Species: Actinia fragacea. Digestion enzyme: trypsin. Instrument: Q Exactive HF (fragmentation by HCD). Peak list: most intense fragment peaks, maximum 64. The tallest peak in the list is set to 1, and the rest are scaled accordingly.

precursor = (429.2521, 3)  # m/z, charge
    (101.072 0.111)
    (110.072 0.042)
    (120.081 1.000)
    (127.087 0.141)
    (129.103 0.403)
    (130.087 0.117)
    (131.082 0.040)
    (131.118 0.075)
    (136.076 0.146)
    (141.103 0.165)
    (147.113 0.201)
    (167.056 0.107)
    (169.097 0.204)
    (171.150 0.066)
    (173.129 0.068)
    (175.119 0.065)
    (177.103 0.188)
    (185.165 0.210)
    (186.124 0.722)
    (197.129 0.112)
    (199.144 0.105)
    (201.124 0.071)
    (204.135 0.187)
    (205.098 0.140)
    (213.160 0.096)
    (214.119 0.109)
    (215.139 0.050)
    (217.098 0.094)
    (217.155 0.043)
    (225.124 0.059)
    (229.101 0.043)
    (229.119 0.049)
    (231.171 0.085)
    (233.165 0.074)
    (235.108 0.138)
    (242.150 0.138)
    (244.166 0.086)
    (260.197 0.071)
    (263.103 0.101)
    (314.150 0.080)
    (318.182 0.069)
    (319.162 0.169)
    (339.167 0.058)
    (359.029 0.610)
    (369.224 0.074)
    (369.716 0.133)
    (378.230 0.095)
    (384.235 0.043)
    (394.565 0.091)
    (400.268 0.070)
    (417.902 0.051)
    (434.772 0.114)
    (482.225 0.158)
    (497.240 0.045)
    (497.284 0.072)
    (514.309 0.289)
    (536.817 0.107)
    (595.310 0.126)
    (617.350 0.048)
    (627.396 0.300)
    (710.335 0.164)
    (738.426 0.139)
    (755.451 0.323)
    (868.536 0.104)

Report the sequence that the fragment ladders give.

Precursor neutral mass is 1284.734 Da (m/z 429.2521, charge state 3+).

Start at 19.018 (water plus a proton) and follow the y series from the C-terminus:
y1 147.113: +128.095 = K
y2 244.166: +97.053 = P
y3 400.268: +156.102 = R
y4 514.309: +114.041 = N
y5 627.396: +113.087 = L/I
y6 755.451: +128.055 = Q
y7 868.536: +113.085 = L/I
MH+ exceeds the last y ion by 417.21, corresponding to an open gap

Sequence with mass gaps: [417.21 Da]LQLNRPK. L stands for leucine or isoleucine, which have the same mass.

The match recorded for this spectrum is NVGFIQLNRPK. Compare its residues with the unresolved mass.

The gap of 417.21 is NVGF, calculated 417.201.
Total: 1284.730 Da calculated, 1284.734 Da from the precursor.

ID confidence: 0.99
Assigned peaks: immonium Q at 101.072, immonium F at 120.081, y1-18 at 129.103, y1-17 at 130.087, y1 at 147.113, internal GF-28 at 177.103, a2 at 186.124, internal GF at 205.098, b2 at 214.119, internal IQ at 242.150, y2 at 244.166, internal GFI at 318.182, y6-17^2+ at 369.716, y6^2+ at 378.230, internal LNR at 384.235, y3 at 400.268, y7^2+ at 434.772, y4-17 at 497.284, y4 at 514.309, y9^2+ at 536.817, y5 at 627.396, y6-17 at 738.426, y6 at 755.451, y7 at 868.536